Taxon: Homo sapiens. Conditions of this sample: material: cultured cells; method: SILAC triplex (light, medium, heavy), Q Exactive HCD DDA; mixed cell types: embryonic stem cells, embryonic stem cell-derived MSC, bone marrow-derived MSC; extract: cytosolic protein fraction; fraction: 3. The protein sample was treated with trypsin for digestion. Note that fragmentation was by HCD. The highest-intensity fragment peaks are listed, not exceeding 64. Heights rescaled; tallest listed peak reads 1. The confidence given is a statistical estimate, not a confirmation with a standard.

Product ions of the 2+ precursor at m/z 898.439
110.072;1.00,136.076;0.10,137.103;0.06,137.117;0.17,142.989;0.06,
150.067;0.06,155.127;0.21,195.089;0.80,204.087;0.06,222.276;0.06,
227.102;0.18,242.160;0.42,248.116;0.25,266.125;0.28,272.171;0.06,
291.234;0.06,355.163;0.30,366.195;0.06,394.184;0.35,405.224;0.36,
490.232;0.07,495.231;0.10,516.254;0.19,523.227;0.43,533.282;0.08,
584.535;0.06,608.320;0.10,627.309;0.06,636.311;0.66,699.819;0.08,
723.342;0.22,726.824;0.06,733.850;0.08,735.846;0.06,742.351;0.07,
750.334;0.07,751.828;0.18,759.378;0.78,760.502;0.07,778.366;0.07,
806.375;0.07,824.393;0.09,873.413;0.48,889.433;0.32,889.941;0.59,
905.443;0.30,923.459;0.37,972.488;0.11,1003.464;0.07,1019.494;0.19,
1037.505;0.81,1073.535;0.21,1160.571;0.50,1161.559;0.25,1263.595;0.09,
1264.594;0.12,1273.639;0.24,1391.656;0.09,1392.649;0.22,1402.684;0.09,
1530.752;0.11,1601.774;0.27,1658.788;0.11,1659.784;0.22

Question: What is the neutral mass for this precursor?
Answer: Result 1794.863 Da; calc: (m/z − 1.00728) × 2.

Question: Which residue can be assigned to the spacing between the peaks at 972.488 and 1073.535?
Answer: The spacing comes out at 101.047. That corresponds to threonine (T), residue mass 101.048.

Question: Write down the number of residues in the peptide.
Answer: 17 residues.

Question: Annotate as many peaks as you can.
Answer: 873.413 y7 | 972.488 y8 +V | 1073.535 y9 +T | 1160.571 y10 +S | 1273.639 y11 +I | 1402.684 y12 +E | 1530.752 y14 +GA | 1601.774 y15 +A | 1658.788 y16 +G | 195.089 b2 +HG | 266.125 b3 +A | 394.184 b5 +GA | 523.227 b6 +E | 636.311 b7 +I | 723.342 b8 +S | 824.393 b9 +T | 923.459 b10 +V | 248.116 b3-H2O | 806.375 b9-H2O | 905.443 b10-H2O | 699.819 b14-NH3++ | 495.231 a6 | 608.320 a7 | 889.433 parent-H2O++ | 227.102 PE internal | 110.072 immonium H | 136.076 immonium Y | 889.941 parent-H2O++ 13C

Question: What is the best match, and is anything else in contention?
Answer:
- HGAGAEISTVHPEQ[Deamidated]YAK	strong

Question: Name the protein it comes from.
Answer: Phosphatidylinositol 5-phosphate 4-kinase type-2 gamma (PIP4K2C, Q8TBX8), residues 394 to 410.

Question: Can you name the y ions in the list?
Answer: y7, y8, y9, y10, y11, y12, y14, y15 and y16.

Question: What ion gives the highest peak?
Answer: m/z 110.072 represents immonium H, namely the immonium ion of histidine.

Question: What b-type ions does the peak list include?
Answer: b2, b3, b5, b6, b7, b8, b9 and b10.